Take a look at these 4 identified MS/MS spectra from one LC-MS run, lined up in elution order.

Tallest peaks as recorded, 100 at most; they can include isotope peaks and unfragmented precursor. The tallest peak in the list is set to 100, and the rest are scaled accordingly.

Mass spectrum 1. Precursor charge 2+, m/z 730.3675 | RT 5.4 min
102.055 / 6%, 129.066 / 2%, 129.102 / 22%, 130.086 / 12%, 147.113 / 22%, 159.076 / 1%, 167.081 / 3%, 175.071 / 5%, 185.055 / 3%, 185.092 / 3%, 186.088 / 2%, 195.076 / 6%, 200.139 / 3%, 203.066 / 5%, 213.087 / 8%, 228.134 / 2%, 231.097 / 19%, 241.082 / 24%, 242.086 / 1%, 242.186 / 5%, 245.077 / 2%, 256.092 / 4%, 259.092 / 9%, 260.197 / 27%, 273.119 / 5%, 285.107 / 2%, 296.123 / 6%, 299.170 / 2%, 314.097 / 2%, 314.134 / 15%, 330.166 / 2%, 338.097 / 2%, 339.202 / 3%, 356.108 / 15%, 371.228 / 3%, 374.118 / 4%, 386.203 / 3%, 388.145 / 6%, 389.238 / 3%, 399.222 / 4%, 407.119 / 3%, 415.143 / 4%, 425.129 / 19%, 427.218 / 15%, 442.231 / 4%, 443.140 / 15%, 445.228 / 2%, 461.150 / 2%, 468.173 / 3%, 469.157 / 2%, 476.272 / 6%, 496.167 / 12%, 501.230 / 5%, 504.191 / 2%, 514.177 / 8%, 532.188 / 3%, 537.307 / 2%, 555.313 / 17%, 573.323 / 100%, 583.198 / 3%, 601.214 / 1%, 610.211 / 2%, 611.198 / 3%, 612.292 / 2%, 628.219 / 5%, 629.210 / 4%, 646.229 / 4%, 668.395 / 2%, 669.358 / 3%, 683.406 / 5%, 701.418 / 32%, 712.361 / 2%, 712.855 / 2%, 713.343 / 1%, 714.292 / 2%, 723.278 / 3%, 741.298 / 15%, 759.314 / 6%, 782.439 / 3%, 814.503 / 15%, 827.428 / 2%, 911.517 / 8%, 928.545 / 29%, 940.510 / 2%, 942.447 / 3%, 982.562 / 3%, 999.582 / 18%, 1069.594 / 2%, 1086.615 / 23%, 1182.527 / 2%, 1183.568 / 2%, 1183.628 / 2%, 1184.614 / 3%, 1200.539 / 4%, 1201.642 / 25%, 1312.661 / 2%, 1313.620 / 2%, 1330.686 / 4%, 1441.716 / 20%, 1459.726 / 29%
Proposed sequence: EEDSANLKPSELK
Reliability: 0.99
Observed mass: 1458.720 Da
Peak annotations:
102.055,a1
129.102,y1-H2O
130.086,y1-NH3
147.113,y1
159.076,internal SA
167.081,internal PS-H2O
175.071,internal DS-CO
185.055,internal DS-H2O
185.092,internal PS
186.088,internal AN
200.139,internal NL-CO
203.066,internal DS
228.134,internal NL
231.097,a2
241.082,b2-H2O
242.086,b2-H2O isotope
242.186,y2-H2O
245.077,internal ED
259.092,b2
260.197,y2
273.119,internal SAN
296.123,internal PSE-H2O
299.170,internal ANL
314.134,internal PSE
330.166,internal SEL
356.108,b3-H2O
371.228,y3-H2O
374.118,b3
386.203,internal SANL
388.145,internal DSAN
389.238,y3
427.218,internal PSEL
442.231,internal KPSE
443.140,b4-H2O
461.150,b4
476.272,y4
504.191,a5
514.177,b5-H2O
532.188,b5
555.313,y5-H2O
573.323,y5
628.219,b6-H2O
629.210,b6-NH3
646.229,b6
683.406,y6-H2O
701.418,y6
741.298,b7-H2O
759.314,b7
814.503,y7
911.517,y8-NH3
928.545,y8
982.562,y9-NH3
999.582,y9
1069.594,y10-NH3
1086.615,y10
1182.527,b11-H2O
1183.628,y11-H2O
1184.614,y11-NH3
1200.539,b11
1201.642,y11
1313.620,b12
1330.686,y12
1459.726,precursor

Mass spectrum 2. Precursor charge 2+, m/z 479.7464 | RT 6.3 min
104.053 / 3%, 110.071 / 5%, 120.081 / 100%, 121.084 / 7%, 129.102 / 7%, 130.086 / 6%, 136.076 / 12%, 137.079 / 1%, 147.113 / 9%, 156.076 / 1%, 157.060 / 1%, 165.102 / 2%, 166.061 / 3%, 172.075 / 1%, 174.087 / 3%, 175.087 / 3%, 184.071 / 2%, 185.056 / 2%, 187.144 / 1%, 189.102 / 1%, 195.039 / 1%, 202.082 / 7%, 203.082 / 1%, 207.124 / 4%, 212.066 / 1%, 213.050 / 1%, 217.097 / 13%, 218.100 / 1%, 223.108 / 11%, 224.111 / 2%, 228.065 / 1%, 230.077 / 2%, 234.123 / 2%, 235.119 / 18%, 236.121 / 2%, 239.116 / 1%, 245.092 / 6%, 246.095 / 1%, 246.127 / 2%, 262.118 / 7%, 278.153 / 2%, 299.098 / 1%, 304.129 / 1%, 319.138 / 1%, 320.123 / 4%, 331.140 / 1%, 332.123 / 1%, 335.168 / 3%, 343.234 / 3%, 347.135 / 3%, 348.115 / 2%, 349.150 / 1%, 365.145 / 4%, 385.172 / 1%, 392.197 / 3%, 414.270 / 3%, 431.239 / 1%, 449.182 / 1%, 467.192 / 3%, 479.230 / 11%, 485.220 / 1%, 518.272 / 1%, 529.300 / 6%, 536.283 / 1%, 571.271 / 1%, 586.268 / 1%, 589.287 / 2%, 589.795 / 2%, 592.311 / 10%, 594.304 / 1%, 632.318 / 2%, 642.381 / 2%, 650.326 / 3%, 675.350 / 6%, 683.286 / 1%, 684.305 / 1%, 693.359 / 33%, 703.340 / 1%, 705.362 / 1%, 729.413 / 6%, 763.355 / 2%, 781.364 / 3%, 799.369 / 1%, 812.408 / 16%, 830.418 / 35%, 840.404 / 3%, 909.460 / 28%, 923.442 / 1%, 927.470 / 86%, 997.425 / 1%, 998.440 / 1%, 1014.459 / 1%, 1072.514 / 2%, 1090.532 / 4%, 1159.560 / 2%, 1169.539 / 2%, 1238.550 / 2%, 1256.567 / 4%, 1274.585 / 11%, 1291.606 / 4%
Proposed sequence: DNSLDAPVK
Reliability: 0.90
Observed mass: 957.478 Da
Peak annotations:
129.102,y1-H2O
130.086,y1-NH3
147.113,y1
202.082,a2
212.066,b2-H2O
213.050,b2-NH3
230.077,b2
299.098,b3-H2O
343.234,y3
414.270,y4
529.300,y5
642.381,y6
729.413,y7

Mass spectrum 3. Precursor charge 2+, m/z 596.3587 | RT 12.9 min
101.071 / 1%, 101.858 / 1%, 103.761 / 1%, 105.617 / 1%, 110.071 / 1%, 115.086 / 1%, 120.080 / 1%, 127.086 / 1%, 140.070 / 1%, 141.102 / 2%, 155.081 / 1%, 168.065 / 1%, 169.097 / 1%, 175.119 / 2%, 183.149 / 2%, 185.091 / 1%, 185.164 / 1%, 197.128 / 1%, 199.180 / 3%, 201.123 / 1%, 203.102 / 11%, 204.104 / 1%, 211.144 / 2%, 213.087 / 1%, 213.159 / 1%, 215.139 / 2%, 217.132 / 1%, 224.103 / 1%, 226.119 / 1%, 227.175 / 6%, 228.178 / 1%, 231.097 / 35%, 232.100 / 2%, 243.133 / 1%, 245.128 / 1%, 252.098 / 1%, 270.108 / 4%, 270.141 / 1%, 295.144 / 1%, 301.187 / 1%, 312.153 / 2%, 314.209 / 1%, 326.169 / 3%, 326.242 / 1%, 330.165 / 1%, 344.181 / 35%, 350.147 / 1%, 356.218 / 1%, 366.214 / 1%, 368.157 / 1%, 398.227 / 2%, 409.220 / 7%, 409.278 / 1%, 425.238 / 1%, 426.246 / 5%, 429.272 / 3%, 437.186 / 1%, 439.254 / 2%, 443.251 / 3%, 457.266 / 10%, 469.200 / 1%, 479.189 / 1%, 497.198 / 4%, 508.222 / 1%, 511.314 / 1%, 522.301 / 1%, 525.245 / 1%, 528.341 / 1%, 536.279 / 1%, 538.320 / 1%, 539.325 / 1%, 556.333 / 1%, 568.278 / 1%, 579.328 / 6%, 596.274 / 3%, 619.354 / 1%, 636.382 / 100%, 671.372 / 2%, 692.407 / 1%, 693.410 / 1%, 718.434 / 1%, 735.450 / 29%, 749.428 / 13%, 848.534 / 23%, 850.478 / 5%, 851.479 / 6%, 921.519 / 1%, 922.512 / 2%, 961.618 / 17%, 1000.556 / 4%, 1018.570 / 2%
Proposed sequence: TELLVPLPGPR
Reliability: 0.99
Observed mass: 1190.703 Da
Peak annotations:
127.086,internal PG-CO
155.081,internal PG
175.119,y1
183.149,internal PL-CO
185.164,internal LV-CO
197.128,internal VP
199.180,internal LL-CO
203.102,a2
204.104,a2 isotope
211.144,internal PL
213.087,b2-H2O
213.159,internal LV
215.139,internal EL-CO
227.175,internal LL
228.178,internal LL isotope
231.097,b2
232.100,b2 isotope
243.133,internal EL
326.169,b3-H2O
326.242,internal LLV
344.181,b3
356.218,internal ELL
409.220,y4-NH3
426.246,y4
429.272,a4
439.254,b4-H2O
457.266,b4
522.301,y5-NH3
528.341,a5
538.320,b5-H2O
539.325,y5
556.333,b5
619.354,y6-NH3
636.382,y6
735.450,y7
848.534,y8
961.618,y9

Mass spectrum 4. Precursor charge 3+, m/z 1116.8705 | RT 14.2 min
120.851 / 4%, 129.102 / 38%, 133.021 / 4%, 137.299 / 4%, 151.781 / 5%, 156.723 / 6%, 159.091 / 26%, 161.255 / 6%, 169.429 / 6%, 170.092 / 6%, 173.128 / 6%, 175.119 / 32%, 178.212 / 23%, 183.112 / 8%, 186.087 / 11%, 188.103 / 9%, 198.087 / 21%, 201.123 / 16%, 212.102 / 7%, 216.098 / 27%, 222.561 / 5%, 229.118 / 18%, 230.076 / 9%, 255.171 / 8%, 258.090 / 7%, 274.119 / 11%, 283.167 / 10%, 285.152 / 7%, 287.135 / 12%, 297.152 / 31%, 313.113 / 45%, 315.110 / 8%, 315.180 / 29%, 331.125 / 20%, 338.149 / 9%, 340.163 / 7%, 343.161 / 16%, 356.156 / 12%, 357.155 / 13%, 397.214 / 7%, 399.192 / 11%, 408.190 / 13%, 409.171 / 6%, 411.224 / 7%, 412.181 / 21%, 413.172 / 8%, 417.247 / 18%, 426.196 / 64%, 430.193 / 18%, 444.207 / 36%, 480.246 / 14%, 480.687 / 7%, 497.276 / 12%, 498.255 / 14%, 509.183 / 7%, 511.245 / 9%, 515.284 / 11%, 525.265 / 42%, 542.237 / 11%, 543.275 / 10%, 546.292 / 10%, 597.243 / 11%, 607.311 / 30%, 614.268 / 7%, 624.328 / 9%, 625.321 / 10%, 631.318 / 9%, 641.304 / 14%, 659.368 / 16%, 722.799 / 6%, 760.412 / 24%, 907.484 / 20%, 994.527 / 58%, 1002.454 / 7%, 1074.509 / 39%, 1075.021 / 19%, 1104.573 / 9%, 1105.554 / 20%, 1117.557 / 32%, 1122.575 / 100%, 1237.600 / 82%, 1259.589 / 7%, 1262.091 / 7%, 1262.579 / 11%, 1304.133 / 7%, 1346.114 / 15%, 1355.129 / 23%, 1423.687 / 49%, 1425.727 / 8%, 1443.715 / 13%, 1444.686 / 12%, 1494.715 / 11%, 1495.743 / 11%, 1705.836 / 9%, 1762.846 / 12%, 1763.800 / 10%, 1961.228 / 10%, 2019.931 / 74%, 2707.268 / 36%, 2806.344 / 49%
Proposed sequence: LDNTVVGQTSWKPC[Carbamidomethyl]GPNAWDQSFTLELER
Reliability: 0.99
Observed mass: 3347.590 Da
Peak annotations:
159.091,imm(W)
175.119,y1
186.087,internal GQ
188.103,internal NT-CO
198.087,internal NT-H2O
201.123,a2
212.102,internal PN
216.098,internal NT
229.118,b2
230.076,internal DN
258.090,internal PC[Carbamidomethyl]
274.119,internal SW
287.135,y2-NH3
313.113,internal DNT-H2O
315.110,internal PC[Carbamidomethyl]G
315.180,internal WK
331.125,internal DNT
340.163,internal GPNA
343.161,b3
417.247,y3
426.196,b4-H2O
430.193,internal DNTV
444.207,b4
515.284,a5
525.265,b5-H2O
543.275,b5
546.292,y4
597.243,internal PC[Carbamidomethyl]GPNA
624.328,b6-H2O
625.321,b6-NH3
659.368,y5
760.412,y6
907.484,y7
994.527,y8
1074.509,y18++
1104.573,y9-H2O
1105.554,y9-NH3
1122.575,y9
1237.600,y10
1423.687,y11
1444.686,y25-NH3++
1494.715,y12
1705.836,y14
1762.846,y15
2019.931,y17
2707.268,y23
2806.344,y24

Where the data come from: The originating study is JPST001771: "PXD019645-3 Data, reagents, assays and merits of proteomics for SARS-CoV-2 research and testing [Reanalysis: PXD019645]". The study provides deep proteomes of cell line models used in SARS-CoV-2 research (Calu-3, Caco-2, ACE2-transfected A549, Vero E6) and follows proteome changes upon SARS-CoV-2 infection of Vero E6 cells. It also builds spectral libraries for DIA and PRM assays of viral proteins. Recorded for this sample: material: cells. Digestion protease: trypsin. The spectra were recorded on Orbitrap Fusion Lumos.